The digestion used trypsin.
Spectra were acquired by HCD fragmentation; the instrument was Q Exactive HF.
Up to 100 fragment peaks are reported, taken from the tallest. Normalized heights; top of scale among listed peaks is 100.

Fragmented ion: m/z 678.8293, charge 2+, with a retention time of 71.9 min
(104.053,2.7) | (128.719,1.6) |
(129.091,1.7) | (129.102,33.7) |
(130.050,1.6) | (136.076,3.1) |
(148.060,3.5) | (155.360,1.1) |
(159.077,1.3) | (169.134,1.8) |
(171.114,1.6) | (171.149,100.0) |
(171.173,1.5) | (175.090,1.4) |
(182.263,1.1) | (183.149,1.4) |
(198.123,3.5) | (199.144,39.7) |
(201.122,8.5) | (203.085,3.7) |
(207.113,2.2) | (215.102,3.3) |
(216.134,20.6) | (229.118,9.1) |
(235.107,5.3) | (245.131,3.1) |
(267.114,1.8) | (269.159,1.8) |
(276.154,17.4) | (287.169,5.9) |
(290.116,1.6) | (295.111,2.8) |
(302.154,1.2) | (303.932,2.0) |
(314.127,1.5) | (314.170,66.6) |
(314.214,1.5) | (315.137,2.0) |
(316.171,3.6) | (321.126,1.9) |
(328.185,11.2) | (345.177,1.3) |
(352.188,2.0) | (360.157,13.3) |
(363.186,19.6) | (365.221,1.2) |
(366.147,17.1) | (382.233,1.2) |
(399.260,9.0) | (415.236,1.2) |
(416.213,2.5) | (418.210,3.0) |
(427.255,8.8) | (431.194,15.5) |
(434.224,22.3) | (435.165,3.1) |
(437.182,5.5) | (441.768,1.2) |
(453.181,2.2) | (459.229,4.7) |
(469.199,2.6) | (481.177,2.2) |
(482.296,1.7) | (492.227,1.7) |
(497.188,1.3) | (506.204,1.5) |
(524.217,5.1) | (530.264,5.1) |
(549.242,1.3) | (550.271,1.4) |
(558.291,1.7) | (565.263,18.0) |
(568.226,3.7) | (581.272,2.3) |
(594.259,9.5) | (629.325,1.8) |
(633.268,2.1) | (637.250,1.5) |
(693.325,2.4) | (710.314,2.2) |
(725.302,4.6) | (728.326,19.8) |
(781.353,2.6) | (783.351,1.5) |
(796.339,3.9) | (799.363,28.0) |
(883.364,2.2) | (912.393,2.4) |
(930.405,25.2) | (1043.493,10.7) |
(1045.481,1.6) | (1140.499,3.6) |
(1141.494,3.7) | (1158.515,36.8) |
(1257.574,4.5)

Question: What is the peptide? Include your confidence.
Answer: {"VVDLMAYMASKE": 0.99}

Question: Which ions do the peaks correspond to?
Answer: 171.15 -> a2 | 314.17 -> b3 | 199.14 -> b2 | 1158.52 -> y10 | 799.36 -> y7 | 930.41 -> y8 | 434.22 -> y4 | 216.13 -> SK internal | 728.33 -> y6 | 363.19 -> y3 | 565.26 -> y5 | 276.15 -> y2 | 366.15 -> MAY internal | 431.19 -> DLMA internal | 360.16 -> DLM internal | 328.19 -> VDL internal | 1043.49 -> y9 | 229.12 -> DL internal | 399.26 -> a4 | 427.26 -> b4 | 201.12 -> DL-CO internal | 287.17 -> ASK internal | 437.18 -> AYMA internal | 235.11 -> AY internal | 459.23 -> VDLM internal | 1257.57 -> y11 | 1141.49 -> y10-NH3 | 203.09 -> MA internal | 1140.50 -> y10-H2O | 148.06 -> y1 | 198.12 -> SK-H2O internal | 215.10 -> VD internal | 136.08 -> imm(Y) | 245.13 -> LM internal | 418.21 -> MASK internal | 295.11 -> YM internal | 104.05 -> imm(M) | 781.35 -> y7-H2O | 416.21 -> y4-H2O | 912.39 -> y8-H2O | 710.31 -> y6-H2O | 207.11 -> AY-CO internal | 453.18 -> YMAS internal | 267.11 -> YM-CO internal | 629.33 -> b6 | 269.16 -> ASK-H2O internal | 558.29 -> b5 | 290.12 -> MAS internal | 130.05 -> y1-H2O | 175.09 -> MA-CO internal | 345.18 -> y3-H2O | 497.19 -> MAYM internal | 159.08 -> AS internal

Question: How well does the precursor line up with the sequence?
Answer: Referenced to the computed m/z of 678.8305, the error is -1.8 ppm.

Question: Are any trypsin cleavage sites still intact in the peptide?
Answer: Cleavage was missed after K11, for a total of 1.

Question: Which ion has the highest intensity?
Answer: What appears at m/z 171.149 is a2, namely the first 2 residues (VV), charge 1+, minus CO.